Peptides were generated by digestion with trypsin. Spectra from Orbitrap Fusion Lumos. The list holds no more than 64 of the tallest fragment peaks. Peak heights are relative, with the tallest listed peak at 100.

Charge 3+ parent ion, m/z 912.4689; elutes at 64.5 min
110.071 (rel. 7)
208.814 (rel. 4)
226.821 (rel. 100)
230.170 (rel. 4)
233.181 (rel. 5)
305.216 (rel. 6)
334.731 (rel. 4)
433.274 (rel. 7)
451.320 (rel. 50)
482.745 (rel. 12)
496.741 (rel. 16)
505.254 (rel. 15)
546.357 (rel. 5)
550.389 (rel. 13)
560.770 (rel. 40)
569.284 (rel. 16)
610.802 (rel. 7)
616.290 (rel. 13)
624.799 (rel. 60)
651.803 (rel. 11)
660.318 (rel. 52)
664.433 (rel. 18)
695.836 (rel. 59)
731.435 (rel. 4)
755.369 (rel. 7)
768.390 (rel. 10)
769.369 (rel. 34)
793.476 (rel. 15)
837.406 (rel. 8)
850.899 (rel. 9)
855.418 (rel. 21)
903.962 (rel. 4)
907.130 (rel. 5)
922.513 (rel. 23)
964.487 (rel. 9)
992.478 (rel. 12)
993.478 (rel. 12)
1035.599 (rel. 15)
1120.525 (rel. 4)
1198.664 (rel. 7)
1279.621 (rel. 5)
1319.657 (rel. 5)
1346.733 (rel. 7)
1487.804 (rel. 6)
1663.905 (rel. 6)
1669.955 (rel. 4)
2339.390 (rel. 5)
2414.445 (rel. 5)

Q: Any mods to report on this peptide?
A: Yes, as follows: a TMTpro tag on the N-terminus and a TMTpro tag on K18.

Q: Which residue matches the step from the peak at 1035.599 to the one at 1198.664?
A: The observed gap, 163.065, agrees with the residue mass of tyrosine (Y), 163.063.

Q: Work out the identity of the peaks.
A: y1 +K[TMTpro] 451.320, y2 +V 550.389, y3 +N 664.433, y4 +E 793.476, y5 +E 922.513, y6 +I 1035.599, y7 +Y 1198.664, y10 +AAF 1487.804, b4 768.390, b5 +S 855.418, b6 +H 992.478, b6^2 496.741, b7 +Q 1120.525, b7^2 560.770, b8^2 +Q 624.799, b9^2 +A 660.318, b10^2 +A 695.836, b11^2 +F 769.369, b12^2 +Y 850.899, b5-18 837.406, b8-17^2 616.290, b9-17^2 651.803, H immonium 110.071, intact tag 305.216, b6 isotope 993.478

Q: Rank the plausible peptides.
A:
1. [TMTpro]-YGENSHQQAAFYIEENVK[TMTpro], 99%

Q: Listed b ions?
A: b4, b5, b6, b7, b8, b9, b10, b11 and b12.

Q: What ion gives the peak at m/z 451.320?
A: m/z 451.320 is assigned as y1, that is, the last residue (K), charge 1+.